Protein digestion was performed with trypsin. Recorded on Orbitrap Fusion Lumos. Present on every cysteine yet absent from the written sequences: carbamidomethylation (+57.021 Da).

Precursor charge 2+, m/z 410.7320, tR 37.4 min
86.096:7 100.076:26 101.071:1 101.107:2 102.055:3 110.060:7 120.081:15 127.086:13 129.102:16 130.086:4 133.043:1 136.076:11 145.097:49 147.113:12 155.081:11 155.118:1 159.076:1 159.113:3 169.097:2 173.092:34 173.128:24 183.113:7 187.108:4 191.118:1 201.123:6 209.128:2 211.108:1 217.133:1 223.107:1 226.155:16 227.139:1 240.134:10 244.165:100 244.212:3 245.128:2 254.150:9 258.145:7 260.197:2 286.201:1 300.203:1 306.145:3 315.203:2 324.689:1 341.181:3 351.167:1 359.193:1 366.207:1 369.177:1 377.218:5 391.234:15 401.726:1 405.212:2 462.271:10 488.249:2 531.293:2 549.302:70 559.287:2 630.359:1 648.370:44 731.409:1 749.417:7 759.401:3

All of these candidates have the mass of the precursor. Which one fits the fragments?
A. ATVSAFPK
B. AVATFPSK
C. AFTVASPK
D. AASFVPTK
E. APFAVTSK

A. Matched b and y fragment ions: 10 for A, 2 for B, 3 for C, 2 for D and 3 for E.

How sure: firm
Peak identities: 101.107 is imm K | 120.081 is imm F | 129.102 is y1-H2O | 130.086 is y1-NH3 | 145.097 is a2 | 147.113 is y1 | 155.081 is b2-H2O | 159.076 is internal SA | 159.113 is internal VS-CO | 169.097 is internal VS-H2O | 173.092 is b2 | 173.128 is internal TV-CO | 183.113 is internal TV-H2O | 187.108 is internal VS | 201.123 is internal TV | 217.133 is internal FP-CO | 226.155 is y2-H2O | 227.139 is y2-NH3 | 240.134 is internal VSA-H2O | 244.165 is y2 | 245.128 is internal FP | 254.150 is b3-H2O | 258.145 is internal VSA | 306.145 is internal SAF | 324.689 is y6^2+ | 341.181 is b4-H2O | 359.193 is b4 | 366.207 is y7-H2O^2+ | 391.234 is y3 | 401.726 is parent-H2O^2+ | 405.212 is internal VSAF | 462.271 is y4 | 531.293 is y5-H2O | 549.302 is y5 | 559.287 is b6-H2O | 630.359 is y6-H2O | 648.370 is y6 | 731.409 is y7-H2O | 749.417 is y7